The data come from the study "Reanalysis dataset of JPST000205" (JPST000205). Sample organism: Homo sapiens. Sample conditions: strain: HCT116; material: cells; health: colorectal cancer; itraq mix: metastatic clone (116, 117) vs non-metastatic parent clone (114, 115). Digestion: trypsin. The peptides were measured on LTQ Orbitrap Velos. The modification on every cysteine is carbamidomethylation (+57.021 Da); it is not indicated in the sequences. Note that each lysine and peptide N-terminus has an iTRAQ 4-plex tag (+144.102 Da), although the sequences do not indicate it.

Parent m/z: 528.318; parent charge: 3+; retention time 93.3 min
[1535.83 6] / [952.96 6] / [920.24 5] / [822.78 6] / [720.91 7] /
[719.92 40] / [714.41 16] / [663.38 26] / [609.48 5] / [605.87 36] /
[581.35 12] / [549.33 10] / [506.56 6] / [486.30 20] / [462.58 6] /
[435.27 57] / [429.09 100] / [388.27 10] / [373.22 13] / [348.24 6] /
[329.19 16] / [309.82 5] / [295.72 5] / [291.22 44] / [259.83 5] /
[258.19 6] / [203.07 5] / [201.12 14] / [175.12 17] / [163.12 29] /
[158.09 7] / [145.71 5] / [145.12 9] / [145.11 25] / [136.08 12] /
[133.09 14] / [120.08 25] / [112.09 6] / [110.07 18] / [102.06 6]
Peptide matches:
* IDILDSALLRPGR - 0.99
Formula: C67[13C]3H123N20[15N]O20 | Bonds covered: 6 of 12 | Species: Homo sapiens | Residues the ladder does not order: L4-D5, S6-R10, P11-G12
Peak assignments: 175.12 (y1+) | 329.19 (y3+) | 435.27 (y8++) | 549.33 (y10++) | 605.87 (y11++) | 663.38 (y12++) | 258.19 (b1+) | 373.22 (b2+) | 486.30 (b3+) | 714.41 (b5+) | 158.09 (y1-NH3+) | 581.35 (y5-NH3+) | 112.09 (R-NH3 immonium) | 145.11 (tag ion)